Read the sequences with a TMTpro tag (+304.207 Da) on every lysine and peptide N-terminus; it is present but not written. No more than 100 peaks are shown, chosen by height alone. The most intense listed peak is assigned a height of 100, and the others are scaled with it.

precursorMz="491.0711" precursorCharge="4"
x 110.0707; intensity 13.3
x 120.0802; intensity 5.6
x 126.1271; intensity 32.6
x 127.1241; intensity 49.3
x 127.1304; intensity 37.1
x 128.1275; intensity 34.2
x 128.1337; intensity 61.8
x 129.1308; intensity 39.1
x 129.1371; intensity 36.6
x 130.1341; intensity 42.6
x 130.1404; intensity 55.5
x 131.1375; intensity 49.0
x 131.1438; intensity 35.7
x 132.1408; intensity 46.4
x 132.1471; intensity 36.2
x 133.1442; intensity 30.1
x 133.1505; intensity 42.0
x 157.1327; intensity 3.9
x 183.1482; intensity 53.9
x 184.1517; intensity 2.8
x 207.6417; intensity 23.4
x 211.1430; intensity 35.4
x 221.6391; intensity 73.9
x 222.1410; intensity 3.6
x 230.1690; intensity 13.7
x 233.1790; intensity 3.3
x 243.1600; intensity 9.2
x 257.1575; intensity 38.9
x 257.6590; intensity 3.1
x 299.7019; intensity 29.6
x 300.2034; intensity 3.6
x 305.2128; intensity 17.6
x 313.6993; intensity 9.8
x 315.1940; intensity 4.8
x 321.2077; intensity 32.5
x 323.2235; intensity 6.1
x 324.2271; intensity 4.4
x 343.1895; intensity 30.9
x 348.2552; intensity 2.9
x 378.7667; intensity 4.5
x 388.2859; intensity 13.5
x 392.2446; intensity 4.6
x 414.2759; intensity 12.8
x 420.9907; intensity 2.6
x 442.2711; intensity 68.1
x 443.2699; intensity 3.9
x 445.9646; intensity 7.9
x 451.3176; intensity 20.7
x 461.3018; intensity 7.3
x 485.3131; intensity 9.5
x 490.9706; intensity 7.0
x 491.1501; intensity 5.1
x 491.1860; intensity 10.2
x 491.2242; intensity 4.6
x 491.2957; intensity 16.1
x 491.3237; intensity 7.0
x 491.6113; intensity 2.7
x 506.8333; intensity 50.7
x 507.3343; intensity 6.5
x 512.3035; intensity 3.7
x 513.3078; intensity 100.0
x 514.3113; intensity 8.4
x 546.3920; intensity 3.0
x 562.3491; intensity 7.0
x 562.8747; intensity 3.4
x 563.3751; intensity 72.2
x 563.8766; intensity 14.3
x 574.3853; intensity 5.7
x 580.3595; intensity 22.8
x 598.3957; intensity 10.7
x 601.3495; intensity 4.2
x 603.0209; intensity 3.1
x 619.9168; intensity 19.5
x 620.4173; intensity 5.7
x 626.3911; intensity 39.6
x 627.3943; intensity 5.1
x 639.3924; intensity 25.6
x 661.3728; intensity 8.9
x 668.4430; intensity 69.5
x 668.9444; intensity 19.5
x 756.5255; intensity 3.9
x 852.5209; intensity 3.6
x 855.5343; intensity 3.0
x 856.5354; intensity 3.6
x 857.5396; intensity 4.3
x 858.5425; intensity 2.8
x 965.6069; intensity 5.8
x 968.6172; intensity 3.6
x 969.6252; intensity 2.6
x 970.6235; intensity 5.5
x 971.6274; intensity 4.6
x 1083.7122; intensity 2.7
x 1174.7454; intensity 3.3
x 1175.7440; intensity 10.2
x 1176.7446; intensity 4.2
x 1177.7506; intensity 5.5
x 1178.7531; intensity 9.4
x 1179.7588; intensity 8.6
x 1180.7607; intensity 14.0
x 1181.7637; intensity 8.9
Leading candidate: HAIPIIKEK 0.99
Modifications: only the fixed ones; Formula: C73[13C]21H160N16[15N]6O21; Precursor mass error: -5.2 ppm; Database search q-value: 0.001; Protein's organism: Homo sapiens; Residues the ladder does not order: none
Assigned peaks: 110.0707 = immonium H | 126.1271 = tag reporter | 127.1241 = tag reporter | 127.1304 = tag reporter | 128.1275 = tag reporter | 128.1337 = tag reporter | 129.1308 = tag reporter | 129.1371 = tag reporter | 130.1341 = tag reporter | 130.1404 = tag reporter | 131.1375 = tag reporter | 131.1438 = tag reporter | 132.1408 = tag reporter | 132.1471 = tag reporter | 133.1442 = tag reporter | 133.1505 = tag reporter | 183.1482 = int(IP-CO) | 184.1517 = int(IP-CO) isotope | 211.1430 = int(IP) | 221.6391 = b1++ | 222.1410 = b1++ isotope | 257.1575 = b2++ | 257.6590 = b2++ isotope | 305.2128 = cleaved tag | 313.6993 = b3++ | 324.2271 = int(IPI) | 414.2759 = a1+ | 442.2711 = b1+ | 443.2699 = b1+ isotope | 445.9646 = y6+++ | 451.3176 = y1+ | 485.3131 = a2+ | 506.8333 = y3++ | 507.3343 = y3++ isotope | 513.3078 = b2+ | 514.3113 = b2+ isotope | 546.3920 = int(IK) | 562.3491 = y2-H2O+ | 563.3751 = y4++ | 563.8766 = y4++ isotope | 580.3595 = y2+ | 598.3957 = a3+ | 619.9168 = y5++ | 620.4173 = y5++ isotope | 626.3911 = b3+ | 627.3943 = b3+ isotope | 668.4430 = y6++ | 668.9444 = y6++ isotope | 756.5255 = int(PIIK)

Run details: The analysed material came from Homo sapiens. Recorded for this sample: strain: SK-MEL-28; material: melanoma cells. Enzyme: trypsin. How were the spectra acquired? On Orbitrap Exploris 480, using HCD.